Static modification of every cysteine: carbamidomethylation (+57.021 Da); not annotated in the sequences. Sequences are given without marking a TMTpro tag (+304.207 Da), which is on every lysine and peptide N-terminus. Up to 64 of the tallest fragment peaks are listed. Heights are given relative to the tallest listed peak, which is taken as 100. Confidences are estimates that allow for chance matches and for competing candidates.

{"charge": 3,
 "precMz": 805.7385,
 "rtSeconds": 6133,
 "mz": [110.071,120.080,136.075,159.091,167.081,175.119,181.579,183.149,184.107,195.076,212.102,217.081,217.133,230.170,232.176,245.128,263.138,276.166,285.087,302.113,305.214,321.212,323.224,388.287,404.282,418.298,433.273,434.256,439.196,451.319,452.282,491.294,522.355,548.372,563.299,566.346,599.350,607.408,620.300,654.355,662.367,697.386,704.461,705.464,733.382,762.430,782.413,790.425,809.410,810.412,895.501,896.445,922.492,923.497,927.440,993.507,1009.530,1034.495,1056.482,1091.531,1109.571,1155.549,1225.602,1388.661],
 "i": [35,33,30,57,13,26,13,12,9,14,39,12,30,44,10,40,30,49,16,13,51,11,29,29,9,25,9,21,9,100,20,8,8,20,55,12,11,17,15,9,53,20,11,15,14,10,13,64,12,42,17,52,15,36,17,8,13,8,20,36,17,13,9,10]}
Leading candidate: EEVQWDVDTIYLTQDTR, 99%
Formula: C100[13C]7H164N24[15N]2O37; Monoisotopic mass: 2414.1926 Da; Explained intensity: 37%; Bonds covered: 12 of 16; From protein: F-actin-uncapping protein LRRC16A (Carmil1, Q6EDY6); Protein positions: 176-192; Measured neutral mass: 2414.194 Da
Marked peaks: 175.119 [y1], 276.166 [y2], 620.300 [y5], 733.382 [y6], 896.445 [y7], 1009.530 [y8], 1225.602 [y10], 434.256 [b1], 563.299 [b2], 662.367 [b3], 790.425 [b4], 1091.531 [b6], 1388.661 [b9-H2O], 762.430 [a4], 136.075 [Imm-Y], 159.091 [Imm-W], 305.214 [whole tag]

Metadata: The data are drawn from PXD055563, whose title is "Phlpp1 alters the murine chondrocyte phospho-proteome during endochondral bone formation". The specimen is from Mus musculus. Sample details: material: chondrocytes; extract: total protein (unenriched); fraction: 03. Proteins were digested with trypsin. Source instrument: Orbitrap Fusion Lumos.